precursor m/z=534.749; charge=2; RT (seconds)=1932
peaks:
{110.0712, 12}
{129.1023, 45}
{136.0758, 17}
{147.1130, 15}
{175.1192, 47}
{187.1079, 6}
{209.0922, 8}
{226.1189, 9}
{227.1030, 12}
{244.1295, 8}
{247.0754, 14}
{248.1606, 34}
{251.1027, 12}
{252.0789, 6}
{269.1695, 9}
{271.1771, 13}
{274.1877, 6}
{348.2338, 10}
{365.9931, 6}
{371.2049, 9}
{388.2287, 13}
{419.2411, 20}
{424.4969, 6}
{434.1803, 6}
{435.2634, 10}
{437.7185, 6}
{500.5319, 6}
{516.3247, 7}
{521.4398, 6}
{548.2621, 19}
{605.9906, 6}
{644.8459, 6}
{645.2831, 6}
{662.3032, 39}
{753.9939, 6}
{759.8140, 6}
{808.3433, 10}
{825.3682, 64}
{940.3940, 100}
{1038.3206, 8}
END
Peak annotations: y(1) (175.1192); y(2) (274.1877); y(3) (388.2287); y(4) (548.2621); y(5) (662.3032); y(6) (825.3682); y(7) (940.3940); b(2) (244.1295); y(3)-NH3 (371.2049); y(5)-NH3 (645.2831); y(6)-NH3 (808.3433); b(2)-H2O (226.1189); b(2)-NH3 (227.1030); imm. Y (136.0758)
Proposed sequence: KDYNC(cam)NVR [almost certain, 99%]
Molecular formula: C43H69N15O15S | Monoisotopic mass: 1067.4818 Da | Explained intensity: 56% | Bonds covered: 7 of 7 | Protein: Regenerating islet-derived protein 3-alpha (REG3A, Q06141) | Location: 159-166 | Species: Homo sapiens

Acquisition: Sample species: Homo sapiens. The sample: clinical group: histologically normal; time: adult; material: pancreas; extract: basic reversed-phase peptide fractionation; method: basic reversed-phase fractionation, LTQ Orbitrap Elite; fraction: 01. The fragments were produced by HCD.